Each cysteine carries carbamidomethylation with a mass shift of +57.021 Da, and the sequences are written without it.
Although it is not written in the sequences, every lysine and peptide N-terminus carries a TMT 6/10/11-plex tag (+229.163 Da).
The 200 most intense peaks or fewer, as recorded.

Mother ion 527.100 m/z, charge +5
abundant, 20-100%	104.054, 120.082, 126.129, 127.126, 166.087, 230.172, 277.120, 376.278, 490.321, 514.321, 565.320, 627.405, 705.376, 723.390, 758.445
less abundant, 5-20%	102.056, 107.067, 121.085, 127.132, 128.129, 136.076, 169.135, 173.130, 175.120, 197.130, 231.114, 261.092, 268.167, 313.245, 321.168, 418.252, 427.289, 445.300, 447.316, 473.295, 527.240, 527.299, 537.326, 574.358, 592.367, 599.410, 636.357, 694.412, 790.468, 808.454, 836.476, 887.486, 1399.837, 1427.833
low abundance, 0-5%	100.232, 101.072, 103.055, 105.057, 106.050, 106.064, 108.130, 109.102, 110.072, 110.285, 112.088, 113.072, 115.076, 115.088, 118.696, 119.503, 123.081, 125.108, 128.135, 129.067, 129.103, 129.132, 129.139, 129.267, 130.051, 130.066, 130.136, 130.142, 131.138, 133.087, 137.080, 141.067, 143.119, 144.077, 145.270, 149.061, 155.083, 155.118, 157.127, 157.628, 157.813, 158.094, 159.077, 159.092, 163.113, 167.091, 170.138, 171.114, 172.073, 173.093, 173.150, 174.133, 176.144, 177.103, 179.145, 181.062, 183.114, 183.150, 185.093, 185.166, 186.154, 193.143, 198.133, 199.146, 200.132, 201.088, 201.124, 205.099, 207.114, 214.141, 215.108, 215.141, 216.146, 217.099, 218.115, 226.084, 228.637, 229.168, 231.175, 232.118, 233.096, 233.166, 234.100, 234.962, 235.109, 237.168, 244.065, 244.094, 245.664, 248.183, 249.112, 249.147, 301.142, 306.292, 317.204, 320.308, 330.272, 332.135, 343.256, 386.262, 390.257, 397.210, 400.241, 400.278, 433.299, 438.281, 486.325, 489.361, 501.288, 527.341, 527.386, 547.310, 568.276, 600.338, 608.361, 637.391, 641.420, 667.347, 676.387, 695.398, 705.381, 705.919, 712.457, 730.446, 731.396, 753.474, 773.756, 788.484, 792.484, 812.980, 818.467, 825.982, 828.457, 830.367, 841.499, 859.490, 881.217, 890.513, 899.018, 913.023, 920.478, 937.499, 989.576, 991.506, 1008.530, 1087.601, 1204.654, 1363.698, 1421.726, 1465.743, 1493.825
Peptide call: STFASLFSKPVAENGFNK - firm
Monoisotopic mass: 2630.4677 Da | Cleavages seen: 14 of 17 | Neutral mass: 2630.464 Da
Identified fragments:
* 376.278 = y1
* 490.321 = y2
* 245.664 = y2(2+)
* 637.391 = y3
* 694.412 = y4
* 808.454 = y5
* 937.499 = y6
* 1008.530 = y7
* 1204.654 = y9
* 317.204 = b1
* 418.252 = b2
* 565.320 = b3
* 636.357 = b4
* 723.390 = b5
* 836.476 = b6
* 1427.833 = b9
* 473.295 = y2-NH3
* 920.478 = y6-NH3
* 991.506 = y7-NH3
* 989.576 = y14-H2O(2+)
* 400.241 = b2-H2O
* 547.310 = b3-H2O
* 705.376 = b5-H2O
* 818.467 = b6-H2O
* 390.257 = a2
* 537.326 = a3
* 608.361 = a4
* 695.398 = a5
* 1399.837 = a9
* 268.167 = internal PVA
* 397.210 = internal PVAE
* 568.276 = internal PVAENG
* 574.358 = internal FSK-H2O
* 592.367 = internal FSK
* 641.420 = internal SKPV
* 102.056 = imm E
* 120.082 = imm F
* 230.172 = intact tag
* 126.129 = reporter ion
* 127.126 = reporter ion
* 127.132 = reporter ion
* 128.129 = reporter ion
* 128.135 = reporter ion
* 129.132 = reporter ion
* 129.139 = reporter ion
* 130.136 = reporter ion
* 130.142 = reporter ion
* 131.138 = reporter ion
* 121.085 = imm F iso1
* 231.175 = intact tag iso1

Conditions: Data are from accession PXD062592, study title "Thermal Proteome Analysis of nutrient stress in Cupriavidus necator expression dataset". The sample material stems from Cupriavidus necator H16. Sample conditions: strain: H16; material: cells. Cleavage enzyme: trypsin. Mass spectrometer: Q Exactive. Peaks come from MaxQuant's processed lists, in which most multiply charged fragments are given as 1+.